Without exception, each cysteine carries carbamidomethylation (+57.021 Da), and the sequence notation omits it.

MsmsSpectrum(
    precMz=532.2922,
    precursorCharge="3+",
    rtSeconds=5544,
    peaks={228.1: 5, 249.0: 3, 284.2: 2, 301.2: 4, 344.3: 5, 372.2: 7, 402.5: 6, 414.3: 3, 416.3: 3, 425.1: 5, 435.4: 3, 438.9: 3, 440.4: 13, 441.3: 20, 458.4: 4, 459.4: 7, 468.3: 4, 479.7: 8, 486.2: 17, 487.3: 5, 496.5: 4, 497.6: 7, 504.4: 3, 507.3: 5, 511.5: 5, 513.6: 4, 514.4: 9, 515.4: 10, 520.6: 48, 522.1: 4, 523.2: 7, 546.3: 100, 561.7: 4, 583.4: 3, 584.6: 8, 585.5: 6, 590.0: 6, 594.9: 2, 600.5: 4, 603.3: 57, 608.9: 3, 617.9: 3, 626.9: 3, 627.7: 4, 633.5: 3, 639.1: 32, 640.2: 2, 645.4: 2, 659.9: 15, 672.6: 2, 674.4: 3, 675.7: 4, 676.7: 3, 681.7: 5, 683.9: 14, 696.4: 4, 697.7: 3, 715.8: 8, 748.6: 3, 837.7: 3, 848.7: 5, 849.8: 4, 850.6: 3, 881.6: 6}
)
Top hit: EFINPLPHISYVR(+10)
Confidence: 0.99
Next best: none close
Modified residues: a heavy SILAC label on R13 | Molecular formula: C69[13C]6H113N15[15N]4O19 | Calculated mass: 1593.8543 Da | Mass error: +0.3 ppm | Protein's organism: Staphylococcus aureus | Neutral mass: 1593.855 Da
Peak labels:
ion	m/z
y2 +VR(+10)	284.2
y7	881.6
y7^2	441.3
y9^2 +PL	546.3
y10^2 +N	603.3
y11^2 +I	659.9
y11^3	440.4
b4-H2O	486.2
b4-H2O iso1	487.3

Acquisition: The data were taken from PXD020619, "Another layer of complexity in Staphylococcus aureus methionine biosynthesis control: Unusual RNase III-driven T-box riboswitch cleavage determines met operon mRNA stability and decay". Organism of origin: Staphylococcus aureus subsp. aureus str. Newman. Protease for the digest: trypsin. Dissociation method: CID. Low-resolution MS/MS; allow 0.5 m/z on fragment masses.